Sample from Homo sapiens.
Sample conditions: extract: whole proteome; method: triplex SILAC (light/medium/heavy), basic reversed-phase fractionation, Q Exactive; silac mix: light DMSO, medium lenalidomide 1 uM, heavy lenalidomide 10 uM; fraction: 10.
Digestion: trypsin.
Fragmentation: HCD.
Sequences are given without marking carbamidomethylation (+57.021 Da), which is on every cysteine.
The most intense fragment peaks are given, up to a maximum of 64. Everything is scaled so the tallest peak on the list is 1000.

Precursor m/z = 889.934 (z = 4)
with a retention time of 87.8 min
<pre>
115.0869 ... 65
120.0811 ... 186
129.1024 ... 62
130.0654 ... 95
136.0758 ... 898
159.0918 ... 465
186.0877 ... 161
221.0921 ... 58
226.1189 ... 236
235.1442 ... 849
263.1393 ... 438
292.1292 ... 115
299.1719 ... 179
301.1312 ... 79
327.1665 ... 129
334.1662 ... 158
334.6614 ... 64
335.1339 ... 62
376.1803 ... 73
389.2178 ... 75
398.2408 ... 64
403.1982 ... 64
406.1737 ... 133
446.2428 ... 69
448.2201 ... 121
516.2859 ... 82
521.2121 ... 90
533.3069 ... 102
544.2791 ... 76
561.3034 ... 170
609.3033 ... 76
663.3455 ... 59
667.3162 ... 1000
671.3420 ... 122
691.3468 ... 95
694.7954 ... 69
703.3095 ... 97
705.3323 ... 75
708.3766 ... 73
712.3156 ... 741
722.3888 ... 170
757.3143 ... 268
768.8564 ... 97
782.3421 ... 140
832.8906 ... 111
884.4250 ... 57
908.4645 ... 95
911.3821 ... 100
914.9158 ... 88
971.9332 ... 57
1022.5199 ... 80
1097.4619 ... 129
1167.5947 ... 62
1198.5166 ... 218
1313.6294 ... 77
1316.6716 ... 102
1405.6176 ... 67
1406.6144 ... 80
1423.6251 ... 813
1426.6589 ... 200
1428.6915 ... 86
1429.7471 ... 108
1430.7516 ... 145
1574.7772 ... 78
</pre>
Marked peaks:
- y3 +NDK, 376.18
- y6 +PGH, 667.32
- y6++, 334.17
- y7 +D, 782.34
- y8 +E, 911.38
- y9 +W, 1097.46
- y10 +T, 1198.52
- y12 +PQ, 1423.63
- y12++, 712.32
- y13++ +I, 768.86
- y15++ +GA, 832.89
- b2 +YV, 263.14
- b4 +AN, 448.22
- b5 +L, 561.30
- b6 +F, 708.38
- b11, 1316.67
- b12 +I, 1429.75
- y1-H2O, 129.10
- y12-H2O, 1405.62
- y12-NH3, 1406.61
- y12-H2O++, 703.31
- b5-NH3, 544.28
- b6-NH3, 691.35
- a2, 235.14
- a5, 533.31
- AN internal, 186.09
- GY internal, 221.09
- PQ internal, 226.12
- YGA internal, 292.13
- ANL internal, 299.17
- WN internal, 301.13
- PQT internal, 327.17
- NYG internal, 335.13
- PYK internal, 389.22
- VANL internal, 398.24
- NYGA internal, 406.17
- ANLF internal, 446.24
- WNYG internal, 521.21
- PYKGY internal, 609.30
- PYKGYI internal, 722.39
- PQTWED internal, 757.31
- imm F, 120.08
- imm Y, 136.08
- imm W, 159.09
- b12 isotope, 1430.75
Best match: YVANLFPYKGYIWNYGAIPQTWEDPGHNDK (high)
Formula: C169H230N40O46; Cleavages seen: 15 of 29; Protein match: Inorganic pyrophosphatase (PPA1, Q15181); Location: 80-109; Species: Homo sapiens; Order not shown by the fragments: Y1-V2, A3-N4, P7-Y11, W13-Y15, G16-A17, P19-Q20, P25-H27, N28-K30